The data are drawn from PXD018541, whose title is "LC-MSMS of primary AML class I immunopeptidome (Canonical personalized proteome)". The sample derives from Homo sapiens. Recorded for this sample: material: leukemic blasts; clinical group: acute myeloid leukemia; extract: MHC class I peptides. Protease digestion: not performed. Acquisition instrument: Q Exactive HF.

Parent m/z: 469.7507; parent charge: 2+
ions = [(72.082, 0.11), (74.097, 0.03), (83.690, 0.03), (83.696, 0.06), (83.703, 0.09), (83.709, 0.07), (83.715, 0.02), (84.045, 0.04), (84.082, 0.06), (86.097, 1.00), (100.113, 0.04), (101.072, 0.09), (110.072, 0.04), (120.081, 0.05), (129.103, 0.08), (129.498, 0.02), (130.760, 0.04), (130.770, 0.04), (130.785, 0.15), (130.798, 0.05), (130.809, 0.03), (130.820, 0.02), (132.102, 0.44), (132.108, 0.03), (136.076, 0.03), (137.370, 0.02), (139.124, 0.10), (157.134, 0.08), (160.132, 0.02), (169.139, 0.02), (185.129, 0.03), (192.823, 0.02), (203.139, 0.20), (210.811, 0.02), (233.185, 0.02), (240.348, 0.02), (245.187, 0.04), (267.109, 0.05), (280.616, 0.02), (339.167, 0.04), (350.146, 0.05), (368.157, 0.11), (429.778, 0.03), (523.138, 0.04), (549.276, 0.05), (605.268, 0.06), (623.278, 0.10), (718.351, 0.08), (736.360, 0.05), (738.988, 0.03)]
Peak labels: 132.102 (y1), 203.139 (y2), 267.109 (b2), 368.157 (b3), 623.278 (b6), 736.360 (b7), 185.129 (y2-H2O), 350.146 (b3-H2O), 605.268 (b6-H2O), 718.351 (b7-H2O), 84.045 (imm. E-H2O), 86.097 (imm. L/I), 110.072 (imm. H)
Putative peptide: EHTPSALAI
Probability correct: 99%
Modified residues: none | Calculated monoisotopic mass: 937.4869 Da | Error: -0.1 ppm | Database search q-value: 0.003 | Taxon: Homo sapiens | Neutral mass: 937.487 Da | Residues the ladder does not order: E1-H2, P4-A6